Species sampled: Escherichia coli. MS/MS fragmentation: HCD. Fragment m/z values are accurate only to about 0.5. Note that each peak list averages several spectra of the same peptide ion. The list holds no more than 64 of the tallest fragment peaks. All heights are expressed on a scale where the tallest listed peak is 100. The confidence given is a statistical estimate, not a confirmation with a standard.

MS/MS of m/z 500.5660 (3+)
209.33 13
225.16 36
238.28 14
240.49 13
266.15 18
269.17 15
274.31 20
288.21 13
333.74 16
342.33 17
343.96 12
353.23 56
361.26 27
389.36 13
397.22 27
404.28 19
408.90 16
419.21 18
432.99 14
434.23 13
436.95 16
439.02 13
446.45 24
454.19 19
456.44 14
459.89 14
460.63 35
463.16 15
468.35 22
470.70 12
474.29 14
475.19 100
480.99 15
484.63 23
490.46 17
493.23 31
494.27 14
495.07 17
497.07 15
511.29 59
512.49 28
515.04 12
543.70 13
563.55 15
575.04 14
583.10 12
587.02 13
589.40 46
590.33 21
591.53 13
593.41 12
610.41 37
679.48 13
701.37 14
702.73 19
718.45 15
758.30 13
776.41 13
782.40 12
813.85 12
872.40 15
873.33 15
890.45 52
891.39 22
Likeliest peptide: SHQTGVN(+0.98)GENNSVR (0.95)
PTMs: deamidation on N7
Theoretical neutral mass: 1498.6760 Da
Explained intensity: 44%
Bonds covered: 10 of 13
Source protein: Antigen 43 (flu, P39180)
Residues: 732-745
Taxon: Escherichia coli
Marked peaks:
225.16	b2
274.31	y2
353.23	b3
361.26	y3
454.19	b4
456.44	b9^2
475.19	y4
493.23	b5-H2O
511.29	b5
589.40	y5
590.33	y5 iso1
610.41	b6
701.37	y6-NH3
718.45	y6
782.40	b8
890.45	y8
891.39	y8 iso1